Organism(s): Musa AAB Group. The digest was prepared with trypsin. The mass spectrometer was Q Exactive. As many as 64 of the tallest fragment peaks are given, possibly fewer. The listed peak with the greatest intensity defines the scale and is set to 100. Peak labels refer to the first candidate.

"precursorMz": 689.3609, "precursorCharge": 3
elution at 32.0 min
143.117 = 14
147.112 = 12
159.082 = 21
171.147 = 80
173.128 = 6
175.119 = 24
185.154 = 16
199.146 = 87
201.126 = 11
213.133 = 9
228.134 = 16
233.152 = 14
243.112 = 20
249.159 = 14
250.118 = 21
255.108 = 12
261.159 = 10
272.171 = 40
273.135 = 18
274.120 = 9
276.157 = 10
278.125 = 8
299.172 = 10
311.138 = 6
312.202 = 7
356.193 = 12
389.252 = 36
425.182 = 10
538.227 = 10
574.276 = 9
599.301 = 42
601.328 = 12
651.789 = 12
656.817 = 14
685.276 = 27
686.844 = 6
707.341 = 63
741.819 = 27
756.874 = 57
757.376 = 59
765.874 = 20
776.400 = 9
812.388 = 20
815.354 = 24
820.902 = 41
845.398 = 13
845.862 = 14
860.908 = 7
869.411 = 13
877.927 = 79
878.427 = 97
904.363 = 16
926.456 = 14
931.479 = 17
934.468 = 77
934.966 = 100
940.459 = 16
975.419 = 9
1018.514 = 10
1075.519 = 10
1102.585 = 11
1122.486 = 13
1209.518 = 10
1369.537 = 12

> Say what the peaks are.
m/z 175.12: y1
m/z 389.25: y3
m/z 601.33: y5
m/z 599.30: y9²⁺
m/z 656.82: y10²⁺
m/z 707.34: y11²⁺
m/z 756.87: y12²⁺
m/z 820.90: y13²⁺
m/z 877.93: y14²⁺
m/z 934.47: y15²⁺
m/z 199.15: b2
m/z 812.39: y13-NH3²⁺
m/z 869.41: y14-NH3²⁺
m/z 171.15: a2
m/z 228.13: internal IN
m/z 356.19: internal INQ
m/z 757.38: y12²⁺ 13C
m/z 878.43: y14²⁺ 13C
m/z 934.97: y15²⁺ 13C

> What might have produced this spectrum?
VVINQVTDNYYRPDLTR (0.99)

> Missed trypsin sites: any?
None were missed.

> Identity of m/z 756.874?
The ion at m/z 756.874 is y12²⁺, corresponding to the last 12 residues (VTDNYYRPDLTR), charge 2+.